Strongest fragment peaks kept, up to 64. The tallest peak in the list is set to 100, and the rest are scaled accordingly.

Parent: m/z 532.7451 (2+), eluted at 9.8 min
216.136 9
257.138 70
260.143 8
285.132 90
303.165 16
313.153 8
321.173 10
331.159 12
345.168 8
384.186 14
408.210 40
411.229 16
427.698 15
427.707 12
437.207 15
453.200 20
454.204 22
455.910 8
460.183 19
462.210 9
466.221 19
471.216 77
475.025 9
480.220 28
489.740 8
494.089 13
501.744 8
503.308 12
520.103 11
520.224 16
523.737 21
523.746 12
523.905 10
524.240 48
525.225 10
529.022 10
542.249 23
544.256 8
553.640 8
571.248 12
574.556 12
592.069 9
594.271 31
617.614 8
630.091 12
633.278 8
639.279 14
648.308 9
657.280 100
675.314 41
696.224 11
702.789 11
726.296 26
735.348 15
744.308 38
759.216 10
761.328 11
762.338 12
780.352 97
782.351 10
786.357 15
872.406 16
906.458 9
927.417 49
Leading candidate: HFWADSKSS (very high)
Formula: C48H65N13O15
Monoisotopic mass: 1063.4723 Da
Error: +3.1 ppm
Share of listed intensity explained: 60%
Bonds covered: 8 of 8
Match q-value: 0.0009
Neutral mass: 1063.476 Da
Order not fixed by the main ion series: none
Marked peaks:
216.136,SK internal
257.138,a2
285.132,b2
303.165,y3-H2O
321.173,y3
331.159,DSK internal
408.210,y4
427.698,b7-H2O++
453.200,b3-H2O
460.183,WADS internal
471.216,b3
480.220,b8++
523.737,p-H2O++
542.249,b4
594.271,y6
657.280,b5
726.296,b6-H2O
744.308,b6
762.338,y7-H2O
780.352,y7
872.406,b7
927.417,y8

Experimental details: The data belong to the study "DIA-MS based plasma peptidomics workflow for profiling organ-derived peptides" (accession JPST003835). The material is from Mus musculus. The sample: material: kidney; extract: endogenous peptide extract. Enzyme: none (no digestion step). MS/MS acquired on timsTOF HT.